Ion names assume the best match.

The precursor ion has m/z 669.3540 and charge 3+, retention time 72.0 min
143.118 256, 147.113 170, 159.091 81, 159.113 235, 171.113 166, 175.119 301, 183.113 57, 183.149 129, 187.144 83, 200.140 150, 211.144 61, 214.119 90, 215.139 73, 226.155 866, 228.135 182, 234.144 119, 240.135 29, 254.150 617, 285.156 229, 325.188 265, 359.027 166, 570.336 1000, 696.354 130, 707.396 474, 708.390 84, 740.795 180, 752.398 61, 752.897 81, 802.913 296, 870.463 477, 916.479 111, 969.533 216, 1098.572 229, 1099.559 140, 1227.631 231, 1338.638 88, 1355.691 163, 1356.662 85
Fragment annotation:
- y1+ +R, 175.119
- y5+, 570.336
- y6+ +H, 707.396
- y7+ +Y, 870.463
- y8+ +V, 969.533
- y9+ +E, 1098.572
- y10+ +E, 1227.631
- y11+ +Q, 1355.691
- b2+ +(+26.02)-NI, 254.150
- b3+ +A, 325.188
- b17++, 916.479
- y11-NH3+, 1338.638
- a2+, 226.155
- int IG-CO, 143.118
- int IG, 171.113
- int VQ-CO, 200.140
- int GGV, 214.119
- int VQ, 228.135
- int GVQ, 285.156
Interpretation: (+26.02)-NIAIGGVQEEVYHPNALR
Posterior probability: 85%
Matched intensity: 73%; Bond coverage: 10 of 17; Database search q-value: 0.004; Source protein: Aquaporin TIP1-2 (TIP1-2, Q41963); Precursor neutral mass: 2005.040 Da

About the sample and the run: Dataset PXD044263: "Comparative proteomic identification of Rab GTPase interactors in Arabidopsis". Taxon: Arabidopsis thaliana. Experimental condition: strain: Col-0; material: roots; treatment: naphthyl acetic acid; dose: 5 µM; time: 3 days after treatment (17 days growth); medium: 0.3x Murashige and Skoog, 1% sucrose, liquid; extract: anti-GFP co-immunoprecipitation of crosslinked microsomes. The proteins had been digested by trypsin. Acquired on Q Exactive.